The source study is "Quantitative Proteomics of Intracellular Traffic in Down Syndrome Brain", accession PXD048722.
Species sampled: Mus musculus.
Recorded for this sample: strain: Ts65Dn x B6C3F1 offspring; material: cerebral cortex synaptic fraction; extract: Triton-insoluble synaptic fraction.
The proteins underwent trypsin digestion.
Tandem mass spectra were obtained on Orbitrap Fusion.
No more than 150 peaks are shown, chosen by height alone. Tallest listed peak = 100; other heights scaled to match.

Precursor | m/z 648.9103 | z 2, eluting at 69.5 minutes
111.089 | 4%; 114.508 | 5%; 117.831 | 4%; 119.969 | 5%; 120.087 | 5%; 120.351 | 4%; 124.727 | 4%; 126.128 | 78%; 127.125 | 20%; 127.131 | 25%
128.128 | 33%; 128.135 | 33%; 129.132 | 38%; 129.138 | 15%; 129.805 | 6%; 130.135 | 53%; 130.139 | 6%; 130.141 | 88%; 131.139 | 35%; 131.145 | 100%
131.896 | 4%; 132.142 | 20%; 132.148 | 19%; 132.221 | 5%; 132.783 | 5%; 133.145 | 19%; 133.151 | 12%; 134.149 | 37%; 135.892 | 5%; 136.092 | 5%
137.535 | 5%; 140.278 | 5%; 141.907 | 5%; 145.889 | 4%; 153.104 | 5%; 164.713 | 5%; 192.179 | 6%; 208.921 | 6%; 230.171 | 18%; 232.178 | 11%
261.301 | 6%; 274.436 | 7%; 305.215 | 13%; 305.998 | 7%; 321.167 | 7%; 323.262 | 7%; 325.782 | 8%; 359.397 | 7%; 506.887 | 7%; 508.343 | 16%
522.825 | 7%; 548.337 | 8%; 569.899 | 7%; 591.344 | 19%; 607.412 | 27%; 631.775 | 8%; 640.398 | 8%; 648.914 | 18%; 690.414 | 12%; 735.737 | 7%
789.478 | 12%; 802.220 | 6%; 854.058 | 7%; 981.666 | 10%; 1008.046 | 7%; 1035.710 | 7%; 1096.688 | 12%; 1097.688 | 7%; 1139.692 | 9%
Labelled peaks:
508.34: y2+
607.41: y3+
548.34: b2+
690.41: b4+
789.48: b5+
640.40: precursor-NH3++
648.91: precursor++
305.22: whole tag
126.13: tag reporter
127.13: tag reporter
127.13: tag reporter
128.13: tag reporter
128.14: tag reporter
129.13: tag reporter
129.14: tag reporter
130.14: tag reporter
130.14: tag reporter
130.14: tag reporter
131.14: tag reporter
131.15: tag reporter
132.14: tag reporter
132.15: tag reporter
133.15: tag reporter
133.15: tag reporter
134.15: tag reporter
Candidates:
1. DK(+304.21)AAVGK(+304.21) (75%)
2. anything else (25%)